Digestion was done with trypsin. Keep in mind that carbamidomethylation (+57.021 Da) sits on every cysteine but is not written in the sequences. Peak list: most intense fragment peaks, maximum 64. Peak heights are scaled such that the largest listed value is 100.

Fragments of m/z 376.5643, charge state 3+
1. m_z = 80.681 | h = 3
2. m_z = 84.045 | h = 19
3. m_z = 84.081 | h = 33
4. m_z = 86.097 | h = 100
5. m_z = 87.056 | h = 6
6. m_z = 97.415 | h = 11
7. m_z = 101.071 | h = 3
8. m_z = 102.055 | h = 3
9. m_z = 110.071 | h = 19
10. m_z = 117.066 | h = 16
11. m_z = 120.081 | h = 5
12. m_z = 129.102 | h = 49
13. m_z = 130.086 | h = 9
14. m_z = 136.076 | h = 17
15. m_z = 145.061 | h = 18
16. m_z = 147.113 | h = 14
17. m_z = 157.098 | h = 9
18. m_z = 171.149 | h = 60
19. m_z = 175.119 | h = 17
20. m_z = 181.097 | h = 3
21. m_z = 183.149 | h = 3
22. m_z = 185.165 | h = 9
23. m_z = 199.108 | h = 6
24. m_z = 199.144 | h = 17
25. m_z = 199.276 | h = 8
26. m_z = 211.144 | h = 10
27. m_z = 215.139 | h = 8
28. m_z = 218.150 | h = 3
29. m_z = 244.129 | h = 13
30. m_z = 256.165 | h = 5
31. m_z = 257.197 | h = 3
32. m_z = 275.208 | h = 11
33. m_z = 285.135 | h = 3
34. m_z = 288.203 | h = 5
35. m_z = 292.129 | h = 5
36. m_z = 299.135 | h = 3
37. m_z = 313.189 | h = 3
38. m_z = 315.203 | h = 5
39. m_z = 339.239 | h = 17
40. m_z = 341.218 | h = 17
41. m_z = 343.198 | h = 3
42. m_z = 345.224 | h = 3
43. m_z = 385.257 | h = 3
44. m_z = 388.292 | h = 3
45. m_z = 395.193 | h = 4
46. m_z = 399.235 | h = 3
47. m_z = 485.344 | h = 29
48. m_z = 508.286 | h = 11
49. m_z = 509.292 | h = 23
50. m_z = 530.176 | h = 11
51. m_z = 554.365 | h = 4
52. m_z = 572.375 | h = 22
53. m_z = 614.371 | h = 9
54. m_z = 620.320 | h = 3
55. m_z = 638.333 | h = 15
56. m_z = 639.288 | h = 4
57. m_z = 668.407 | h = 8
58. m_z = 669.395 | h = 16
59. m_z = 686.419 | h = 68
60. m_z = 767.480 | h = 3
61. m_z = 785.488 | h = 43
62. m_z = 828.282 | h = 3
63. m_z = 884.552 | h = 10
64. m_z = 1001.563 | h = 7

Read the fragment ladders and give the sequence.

The neutral mass calculated from the precursor m/z 376.5643 and charge 3+ is 1126.671 Da.

The y-ion series, read from the C-terminus, with a start of 19.018 (water plus a proton):
y1 147.113: +128.095 = K
y2 275.208: +128.095 = K
y3 388.292: +113.084 = L/I
y4 485.344: +97.052 = P
y5 572.375: +87.031 = S
y6 686.419: +114.044 = N
y7 785.488: +99.069 = V
y8 884.552: +99.064 = V
MH+ minus the last y ion: 243.13 = possibly D + K, or R + S

The b series goes from the N-terminus, and its starting value is a proton (1.007):
b2 145.061: +144.054 = possibly G + S
b3 244.129: +99.068 = V
b4 343.198: +99.069 = V

Partial sequence: {144.054}VVVNSPLKK. Each L may be isoleucine.

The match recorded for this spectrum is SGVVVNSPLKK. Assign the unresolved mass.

144.054 Da is SG, whose residues add up to 144.053.
Its calculated mass is 1126.671 Da, and the precursor gives 1126.671.

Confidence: 99%
Fragment assignments: 84.081 imm. K-17, 86.097 imm. L/I, 87.056 imm. N, 117.066 a2, 129.102 y1-18, 130.086 y1-17, 145.061 b2, 147.113 y1, 157.098 int. GV, 171.149 int. VV-28, 183.149 int. PL-28, 199.144 int. VV, 211.144 int. PL, 244.129 b3, 256.165 int. GVV, 257.197 y2-18, 275.208 y2, 299.135 int. NSP, 313.189 int. VVN, 315.203 a4, 339.239 int. PLK, 343.198 b4, 388.292 y3, 485.344 y4, 554.365 y5-18, 572.375 y5, 668.407 y6-18, 669.395 y6-17, 686.419 y6, 767.480 y7-18, 785.488 y7, 884.552 y8